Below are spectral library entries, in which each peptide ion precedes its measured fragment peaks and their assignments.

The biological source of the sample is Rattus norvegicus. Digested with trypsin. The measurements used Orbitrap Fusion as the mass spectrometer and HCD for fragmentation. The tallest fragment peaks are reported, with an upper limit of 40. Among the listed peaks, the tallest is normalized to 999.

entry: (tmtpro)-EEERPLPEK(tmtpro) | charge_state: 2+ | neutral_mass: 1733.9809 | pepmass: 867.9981
|Peak|ProductMz|rel. int.|Ion|
|:-:|:-:|:-:|:-:|
|1|212.521|275||
|2|230.170|160||
|3|233.180|127||
|4|305.214|164|tag ion|
|5|388.288|85||
|6|420.241|70||
|7|434.257|177|b1|
|8|451.320|296|y1|
|9|522.330|85|y6(2+)|
|10|563.299|119|b2|
|11|586.851|106|y7(2+)|
|12|677.415|454|y3|
|13|692.343|101|b3|
|14|709.369|109||
|15|737.364|92||
|16|806.421|209||
|17|831.418|88|b4-NH3|
|18|848.443|176|b4|
|19|887.553|225|y5|
|20|998.548|85||
|21|1012.559|67||
|22|1013.561|70||
|23|1030.585|146||
|24|1043.653|106|y6|
|25|1172.696|132|y7|
|26|1256.680|90|a8|
|27|1284.672|147|b8|
|28|1302.682|252||
|29|1502.820|70||
|30|1505.822|111||
|31|1556.829|199||
|32|1560.835|84||
|33|1561.841|96||
|34|1562.844|303||
|35|1573.851|406||
|36|1574.851|958||
|37|1577.858|362||
|38|1578.865|416||
|39|1579.869|816||
|40|1580.870|999||
Posterior probability: 0.99